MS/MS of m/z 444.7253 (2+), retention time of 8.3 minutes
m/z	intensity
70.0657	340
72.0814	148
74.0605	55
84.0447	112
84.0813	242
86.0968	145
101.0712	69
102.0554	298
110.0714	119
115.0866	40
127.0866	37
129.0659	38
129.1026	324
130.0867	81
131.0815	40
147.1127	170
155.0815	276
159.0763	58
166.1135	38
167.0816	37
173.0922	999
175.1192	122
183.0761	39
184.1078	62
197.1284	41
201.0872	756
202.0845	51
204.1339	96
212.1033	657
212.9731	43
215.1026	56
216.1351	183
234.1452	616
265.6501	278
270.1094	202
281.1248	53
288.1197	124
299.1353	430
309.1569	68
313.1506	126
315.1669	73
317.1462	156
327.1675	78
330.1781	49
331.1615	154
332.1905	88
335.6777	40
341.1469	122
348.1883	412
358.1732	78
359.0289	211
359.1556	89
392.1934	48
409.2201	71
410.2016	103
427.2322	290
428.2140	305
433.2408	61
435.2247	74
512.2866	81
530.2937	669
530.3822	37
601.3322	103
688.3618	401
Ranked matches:
1) AESAPTQGK 0.99
Modified residues: none; Calculated mass: 887.4349 Da; Matched intensity: 55%; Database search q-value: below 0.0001; Source protein: Ribosome binding protein 1 (RRBP1, F1MDC1); Residues: 752-760; Protein's organism: Bos taurus
Annotation: 70.0657 -> imm(P), 74.0605 -> imm(T), 84.0447 -> imm(E-H2O), 84.0813 -> imm(K-NH3), 101.0712 -> imm(Q), 102.0554 -> imm(E), 129.1026 -> y1-H2O, 130.0867 -> y1-NH3, 131.0815 -> int. SA-CO, 147.1127 -> y1, 159.0763 -> int. SA, 173.0922 -> a2, 183.0761 -> b2-H2O, 201.0872 -> b2, 204.1339 -> y2, 265.6501 -> y5 2+, 270.1094 -> b3-H2O, 288.1197 -> b3, 309.1569 -> int. PTQ-H2O, 315.1669 -> y3-NH3, 327.1675 -> int. PTQ, 331.1615 -> a4, 332.1905 -> y3, 335.6777 -> y7-H2O 2+, 341.1469 -> b4-H2O, 359.1556 -> b4, 433.2408 -> y4, 512.2866 -> y5-H2O, 530.2937 -> y5, 601.3322 -> y6, 688.3618 -> y7

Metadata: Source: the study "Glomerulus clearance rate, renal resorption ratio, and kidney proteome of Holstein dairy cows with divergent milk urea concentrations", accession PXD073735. The specimen is from Bos taurus. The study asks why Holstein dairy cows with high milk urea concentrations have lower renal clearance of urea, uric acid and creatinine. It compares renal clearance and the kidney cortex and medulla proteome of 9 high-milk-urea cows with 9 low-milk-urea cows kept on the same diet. Sample details: strain: German Holstein; material: kidney cortex and medulla; medium: total mixed ration, 15% crude protein. Digested with trypsin. Instrument = Q Exactive HF.